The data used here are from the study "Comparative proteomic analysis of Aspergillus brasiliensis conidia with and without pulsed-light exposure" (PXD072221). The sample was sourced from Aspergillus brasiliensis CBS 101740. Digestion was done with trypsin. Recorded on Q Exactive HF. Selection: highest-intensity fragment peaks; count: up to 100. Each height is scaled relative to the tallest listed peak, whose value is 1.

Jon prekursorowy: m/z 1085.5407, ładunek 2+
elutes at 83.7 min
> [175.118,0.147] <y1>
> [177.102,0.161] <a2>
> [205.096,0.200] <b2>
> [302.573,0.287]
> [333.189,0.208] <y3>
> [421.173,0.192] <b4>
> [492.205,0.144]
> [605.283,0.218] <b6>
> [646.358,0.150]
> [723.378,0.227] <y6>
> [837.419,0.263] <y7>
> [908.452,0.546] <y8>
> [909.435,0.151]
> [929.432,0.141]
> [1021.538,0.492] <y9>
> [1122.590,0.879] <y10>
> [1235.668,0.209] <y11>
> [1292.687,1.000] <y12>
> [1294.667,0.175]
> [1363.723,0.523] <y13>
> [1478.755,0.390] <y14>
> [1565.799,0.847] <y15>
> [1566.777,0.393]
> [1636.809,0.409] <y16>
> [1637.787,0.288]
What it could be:
* GFTDLASDAGLTLANNYLASR, very high
Elemental formula: C94H148N26O33 | Calculated monoisotopic mass: 2169.0702 Da | Intensity explained: 80% | Cleavages seen: 15 of 20 | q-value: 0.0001 | Protein: Elongation factor 1-beta (ASPBRDRAFT_120976, A0A1L9UQJ0) | Protein positions: 2-22 | Taxon: Aspergillus brasiliensis | Measured neutral mass: 2169.067 Da | Order taken from the database: G1-F2, T3-D4, N16-L18, A19-S20